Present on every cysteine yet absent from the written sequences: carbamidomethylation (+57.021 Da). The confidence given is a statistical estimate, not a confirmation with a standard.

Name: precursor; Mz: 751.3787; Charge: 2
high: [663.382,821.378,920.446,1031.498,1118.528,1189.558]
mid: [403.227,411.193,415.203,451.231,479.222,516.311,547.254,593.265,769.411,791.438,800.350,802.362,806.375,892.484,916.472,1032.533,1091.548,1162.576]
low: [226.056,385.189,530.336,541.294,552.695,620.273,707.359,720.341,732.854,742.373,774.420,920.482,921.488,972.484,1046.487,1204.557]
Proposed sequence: LGAAASDFGYNLFR
Estimated probability: 0.90
Elemental formula: C69H100N18O20
Mass error: +4.5 ppm
Bond coverage: 5 of 13
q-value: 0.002
Neutral mass: 1500.743 Da
Order taken from the database: L1-A4, G9-R14
What each peak is: p-H2O++ 742.373, y6+ 769.411, y7+ 916.472, y8+ 1031.498, y9+ 1118.528, y10+ 1189.558

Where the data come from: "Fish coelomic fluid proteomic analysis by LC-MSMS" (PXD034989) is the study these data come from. Protein digestion was performed with trypsin. Note that the instrument was timsTOF Pro.